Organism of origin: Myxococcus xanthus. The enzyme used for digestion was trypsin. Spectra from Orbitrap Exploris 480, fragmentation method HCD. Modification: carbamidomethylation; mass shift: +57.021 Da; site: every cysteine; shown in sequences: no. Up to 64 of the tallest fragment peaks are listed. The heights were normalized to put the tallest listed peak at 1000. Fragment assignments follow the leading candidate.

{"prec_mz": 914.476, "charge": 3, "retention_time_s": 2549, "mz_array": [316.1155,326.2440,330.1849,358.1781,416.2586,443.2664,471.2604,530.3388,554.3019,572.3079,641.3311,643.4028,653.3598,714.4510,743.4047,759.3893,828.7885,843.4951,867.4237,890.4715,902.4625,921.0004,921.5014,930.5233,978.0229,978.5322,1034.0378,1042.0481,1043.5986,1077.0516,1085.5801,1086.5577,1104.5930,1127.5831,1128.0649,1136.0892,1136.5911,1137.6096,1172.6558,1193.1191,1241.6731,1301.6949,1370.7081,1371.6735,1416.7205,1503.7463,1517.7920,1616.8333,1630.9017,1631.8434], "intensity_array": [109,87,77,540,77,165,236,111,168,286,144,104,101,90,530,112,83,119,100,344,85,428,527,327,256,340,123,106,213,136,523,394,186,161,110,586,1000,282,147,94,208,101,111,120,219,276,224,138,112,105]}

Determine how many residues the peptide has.
The peptide has 24 residues.

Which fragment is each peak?
330.1849 -> a3, 358.1781 -> b3, 443.2664 -> a4, 471.2604 -> b4, 554.3019 -> b5-H2O, 572.3079 -> b5, 641.3311 -> b6-H2O, 743.4047 -> y7, 759.3893 -> y13++, 890.4715 -> y8, 921.0004 -> y16++, 921.5014 -> y16++ 13C, 978.0229 -> y17++, 978.5322 -> y17++ 13C, 1042.0481 -> y18++, 1077.0516 -> y19-NH3++, 1085.5801 -> y19++, 1104.5930 -> y10, 1127.5831 -> b20++, 1136.0892 -> y20++, 1136.5911 -> y20++ 13C, 1241.6731 -> y11, 1370.7081 -> y12, 1517.7920 -> y13

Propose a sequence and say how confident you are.
(-17.03)-QVFLTSQNPLLFEHTLFPSAEALR (0.90)
Probable second peptide in the scan: LVLSDEELSEALELLR (2+, m/z 915.00): 326.2440 -> b3, 714.4510 -> y6, 843.4951 -> y7, 930.5233 -> y8, 1172.6558 -> y10, 1301.6949 -> y11, 1416.7205 -> y12, 1503.7463 -> y13, 1616.8333 -> y14